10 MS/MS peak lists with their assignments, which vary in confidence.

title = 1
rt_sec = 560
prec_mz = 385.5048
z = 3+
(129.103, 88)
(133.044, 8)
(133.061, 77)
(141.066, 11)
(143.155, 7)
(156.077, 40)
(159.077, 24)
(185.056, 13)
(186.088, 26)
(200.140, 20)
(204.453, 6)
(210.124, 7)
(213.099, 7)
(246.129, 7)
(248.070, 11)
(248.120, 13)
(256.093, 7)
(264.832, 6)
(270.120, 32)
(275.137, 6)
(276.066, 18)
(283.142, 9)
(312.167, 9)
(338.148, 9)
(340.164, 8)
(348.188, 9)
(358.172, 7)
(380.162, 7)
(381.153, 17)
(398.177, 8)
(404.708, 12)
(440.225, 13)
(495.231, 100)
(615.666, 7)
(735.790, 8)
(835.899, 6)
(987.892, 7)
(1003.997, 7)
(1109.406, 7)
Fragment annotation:
mz,ion
495.23,y5
156.08,y1
270.12,y3
186.09,int. AN
200.14,int. AK
276.07,b2
381.15,y4-NH3
440.23,y9 2+
248.12,y5 2+
404.71,y8 2+
248.07,a2
312.17,y6 2+
283.14,int. PQG
340.16,int. PQGG
133.04,imm. C(cam)
398.18,y4
213.10,y2
Candidate peptides:
#1 DC(cam)ANAKPQGGH (very strong, 99%)

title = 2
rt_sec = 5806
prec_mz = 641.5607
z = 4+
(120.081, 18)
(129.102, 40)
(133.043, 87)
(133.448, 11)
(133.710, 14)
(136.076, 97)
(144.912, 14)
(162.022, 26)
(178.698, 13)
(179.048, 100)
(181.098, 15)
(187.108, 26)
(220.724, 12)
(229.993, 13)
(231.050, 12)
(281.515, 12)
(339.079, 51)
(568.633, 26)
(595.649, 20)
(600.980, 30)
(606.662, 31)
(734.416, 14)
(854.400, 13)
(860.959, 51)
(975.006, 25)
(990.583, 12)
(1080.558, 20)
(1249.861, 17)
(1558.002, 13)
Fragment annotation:
mz,ion
179.05,y1
136.08,imm. Y
133.04,imm. C(cam)
339.08,y2
860.96,b15 2+
606.66,b16 3+
975.01,b17 2+
1080.56,b9
Candidate peptides:
#1 DWSHRATLIGEKVLNPMIYC(cam)C(cam) (strong, 90%)

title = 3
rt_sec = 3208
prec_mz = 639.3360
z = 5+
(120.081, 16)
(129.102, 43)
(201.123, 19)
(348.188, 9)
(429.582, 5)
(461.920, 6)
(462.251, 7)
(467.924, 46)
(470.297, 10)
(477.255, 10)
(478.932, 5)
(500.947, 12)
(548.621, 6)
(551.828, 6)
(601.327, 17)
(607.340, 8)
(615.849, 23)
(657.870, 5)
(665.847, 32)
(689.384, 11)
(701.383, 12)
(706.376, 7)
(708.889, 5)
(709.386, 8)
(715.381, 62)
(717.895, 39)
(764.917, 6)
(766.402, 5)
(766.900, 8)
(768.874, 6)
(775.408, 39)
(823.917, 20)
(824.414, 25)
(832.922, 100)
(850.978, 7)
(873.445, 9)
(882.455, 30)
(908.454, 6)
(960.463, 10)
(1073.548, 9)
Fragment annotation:
mz,ion
832.92,y14 2+
715.38,b13 2+
129.10,y1-H2O
775.41,y13 2+
717.90,y12 2+
665.85,b12 2+
882.46,y15 2+
824.41,y14-NH3 2+
615.85,y10 2+
823.92,y14-H2O 2+
201.12,a2
601.33,b11 2+
120.08,imm. F
701.38,b7
689.38,y11 2+
470.30,b4
477.26,b13 3+
873.45,y15-H2O 2+
348.19,y3
607.34,y10-NH3 2+
766.90,y13-NH3 2+
709.39,y12-NH3 2+
706.38,b13-H2O 2+
908.45,b17 2+
548.62,b15 3+
764.92,b14 2+
766.40,y13-H2O 2+
708.89,y12-H2O 2+
478.93,y12 3+
Candidate peptides:
#1 DLKLSSGKKEDEVVDDGFQEVRNKKNSK (strong, 90%)

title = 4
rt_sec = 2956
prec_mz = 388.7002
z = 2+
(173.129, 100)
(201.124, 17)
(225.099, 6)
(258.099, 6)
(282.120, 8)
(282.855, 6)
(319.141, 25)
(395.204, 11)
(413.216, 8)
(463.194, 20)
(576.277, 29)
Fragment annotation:
mz,ion
173.13,a2
576.28,y5
201.12,b2
225.10,int. SH
Candidate peptides:
#1 ISHVYGT (weak, 60%)

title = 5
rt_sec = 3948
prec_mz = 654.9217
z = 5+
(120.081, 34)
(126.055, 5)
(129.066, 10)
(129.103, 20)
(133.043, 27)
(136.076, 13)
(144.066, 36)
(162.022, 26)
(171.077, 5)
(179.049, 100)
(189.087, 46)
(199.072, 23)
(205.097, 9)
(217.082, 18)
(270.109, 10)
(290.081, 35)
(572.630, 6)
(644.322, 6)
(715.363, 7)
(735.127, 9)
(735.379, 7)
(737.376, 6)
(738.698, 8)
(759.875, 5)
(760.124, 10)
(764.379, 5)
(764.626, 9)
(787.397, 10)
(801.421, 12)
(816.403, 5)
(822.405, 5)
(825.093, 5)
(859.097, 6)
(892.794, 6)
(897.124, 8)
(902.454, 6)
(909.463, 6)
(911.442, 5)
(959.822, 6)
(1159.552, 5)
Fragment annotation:
mz,ion
179.05,y1
189.09,a2
290.08,y2-H2O
120.08,imm. F
133.04,imm. C(cam)
199.07,b2-H2O
217.08,b2
136.08,imm. Y
129.07,int. AG
270.11,b3-H2O
787.40,b21 3+
205.10,int. FG
909.46,b17 2+
859.10,b23 3+
816.40,b22 3+
911.44,y8
1159.55,y10
Candidate peptides:
#1 DTATAGHGRRTQHNVSKMYTFSKIFGAEC(cam) (strong, 90%)

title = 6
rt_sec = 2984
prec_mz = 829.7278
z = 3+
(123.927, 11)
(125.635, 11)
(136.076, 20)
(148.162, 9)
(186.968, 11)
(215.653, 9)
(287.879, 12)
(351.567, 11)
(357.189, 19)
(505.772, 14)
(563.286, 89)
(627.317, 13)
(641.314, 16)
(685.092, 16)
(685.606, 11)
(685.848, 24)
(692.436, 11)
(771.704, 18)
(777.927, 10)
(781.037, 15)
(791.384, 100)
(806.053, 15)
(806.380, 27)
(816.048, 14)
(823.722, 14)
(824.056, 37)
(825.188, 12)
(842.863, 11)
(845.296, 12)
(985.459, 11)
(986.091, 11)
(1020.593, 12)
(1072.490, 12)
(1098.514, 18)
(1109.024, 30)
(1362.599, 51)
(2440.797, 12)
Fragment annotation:
mz,ion
791.38,y20 3+
563.29,b10 2+
1362.60,y11
824.06,prec-NH3 3+
136.08,imm. Y
357.19,b6 2+
823.72,prec-H2O 3+
505.77,b9 2+
627.32,b11 2+
Candidate peptides:
#1 DRGVERPVTDQYGQYRYQEGA (weak, 60%)

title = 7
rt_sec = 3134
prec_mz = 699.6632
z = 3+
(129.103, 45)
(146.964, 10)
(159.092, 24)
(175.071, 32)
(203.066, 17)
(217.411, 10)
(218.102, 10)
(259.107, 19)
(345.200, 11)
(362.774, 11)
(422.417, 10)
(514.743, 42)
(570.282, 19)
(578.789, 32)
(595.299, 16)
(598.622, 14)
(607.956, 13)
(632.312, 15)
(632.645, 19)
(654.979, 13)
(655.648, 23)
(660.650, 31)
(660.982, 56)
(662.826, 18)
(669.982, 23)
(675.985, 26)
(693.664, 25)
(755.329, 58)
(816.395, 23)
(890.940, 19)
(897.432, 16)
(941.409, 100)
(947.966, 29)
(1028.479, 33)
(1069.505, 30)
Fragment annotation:
mz,ion
941.41,y6
755.33,y5
514.74,b10 2+
1028.48,b10
578.79,b11 2+
175.07,a2
1069.51,y7
947.97,y15 2+
693.66,prec-H2O 3+
159.09,imm. W
816.40,b8
570.28,b11-NH3 2+
890.94,y14 2+
632.65,y15 3+ isotope
662.83,b12-H2O 2+
203.07,b2
595.30,y4
632.31,y15 3+
Candidate peptides:
#1 DSNGARKSPDKWC(cam)RYWA (strong, 90%)

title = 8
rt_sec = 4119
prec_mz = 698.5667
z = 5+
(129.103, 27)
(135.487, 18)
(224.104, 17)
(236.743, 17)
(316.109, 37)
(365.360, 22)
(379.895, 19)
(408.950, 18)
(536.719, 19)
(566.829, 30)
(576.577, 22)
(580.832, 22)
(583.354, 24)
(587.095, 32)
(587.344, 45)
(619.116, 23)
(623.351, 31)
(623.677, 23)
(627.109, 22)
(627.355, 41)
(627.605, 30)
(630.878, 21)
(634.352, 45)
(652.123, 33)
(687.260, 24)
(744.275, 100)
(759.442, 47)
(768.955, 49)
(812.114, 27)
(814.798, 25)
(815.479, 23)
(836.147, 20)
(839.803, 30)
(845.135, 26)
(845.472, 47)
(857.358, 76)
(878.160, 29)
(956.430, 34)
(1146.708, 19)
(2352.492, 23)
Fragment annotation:
mz,ion
744.28,y6
857.36,y7
768.96,b13 2+
845.47,b21 3+ isotope
316.11,y2
956.43,y8
566.83,b10 2+
878.16,b22 3+
845.14,b21 3+
687.26,y5
630.88,b11 2+
Candidate peptides:
#1 DKRFSGTVKLKYIPRPKMQVC(cam)VLGDQQHC(cam) (strong, 90%)

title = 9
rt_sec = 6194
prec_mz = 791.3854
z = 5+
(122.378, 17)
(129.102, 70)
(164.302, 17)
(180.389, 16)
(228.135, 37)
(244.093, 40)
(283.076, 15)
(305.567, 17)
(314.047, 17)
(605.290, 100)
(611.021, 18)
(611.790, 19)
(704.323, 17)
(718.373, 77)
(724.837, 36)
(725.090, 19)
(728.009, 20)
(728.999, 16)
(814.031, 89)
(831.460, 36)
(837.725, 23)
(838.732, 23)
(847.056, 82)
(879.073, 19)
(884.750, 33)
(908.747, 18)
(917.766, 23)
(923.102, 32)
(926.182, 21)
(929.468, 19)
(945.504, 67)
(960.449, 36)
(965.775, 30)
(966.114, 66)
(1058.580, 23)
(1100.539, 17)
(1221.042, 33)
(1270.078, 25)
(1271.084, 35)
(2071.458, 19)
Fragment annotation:
mz,ion
605.29,y5
814.03,b22 3+
847.06,b23 3+
718.37,y6
945.50,y8
966.11,b26 3+ isotope
244.09,int. NE
228.14,int. LN
831.46,y7
884.75,b24 3+
965.78,b26 3+
1270.08,b23 2+
1058.58,y9
728.01,b20 3+
704.32,b19 3+
Candidate peptides:
#1 DAKQSHHTPGKQGEEVDHEAEEVLNELNLLTEREA (strong, 90%)

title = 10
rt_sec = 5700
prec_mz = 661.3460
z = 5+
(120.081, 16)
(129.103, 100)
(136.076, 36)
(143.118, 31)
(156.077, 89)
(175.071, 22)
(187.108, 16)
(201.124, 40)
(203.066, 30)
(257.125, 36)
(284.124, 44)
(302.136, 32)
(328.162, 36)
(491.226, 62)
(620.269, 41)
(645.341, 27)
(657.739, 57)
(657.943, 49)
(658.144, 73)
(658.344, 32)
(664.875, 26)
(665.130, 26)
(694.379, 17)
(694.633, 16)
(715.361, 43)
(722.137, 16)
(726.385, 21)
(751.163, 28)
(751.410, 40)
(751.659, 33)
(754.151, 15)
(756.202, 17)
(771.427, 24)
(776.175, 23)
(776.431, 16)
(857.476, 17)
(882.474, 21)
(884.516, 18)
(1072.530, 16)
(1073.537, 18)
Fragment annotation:
mz,ion
156.08,y1
658.14,prec-NH3 5+ isotope
491.23,y4
657.94,prec-NH3 5+
284.12,b3-H2O
715.36,y19 3+
620.27,y5
201.12,int. SI
136.08,imm. Y
328.16,y3
257.13,y2
302.14,b3
658.34,b6
203.07,b2
771.43,b7
175.07,a2
882.47,y23 3+
884.52,b8
857.48,b23 3+
120.08,imm. F
1072.53,y19 2+
187.11,int. SV
Candidate peptides:
#1 DSVVEKLIFKPQDVVSIRAKDSDLEYATH (strong, 90%)

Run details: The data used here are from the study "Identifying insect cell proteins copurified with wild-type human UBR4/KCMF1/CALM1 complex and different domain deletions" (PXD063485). The sample was prepared from Trichoplusia ni. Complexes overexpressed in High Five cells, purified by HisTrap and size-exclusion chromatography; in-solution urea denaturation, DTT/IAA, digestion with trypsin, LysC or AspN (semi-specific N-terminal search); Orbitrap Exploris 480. The digestion used Asp-N. Fragment spectra were generated by HCD and measured on Orbitrap Exploris 480.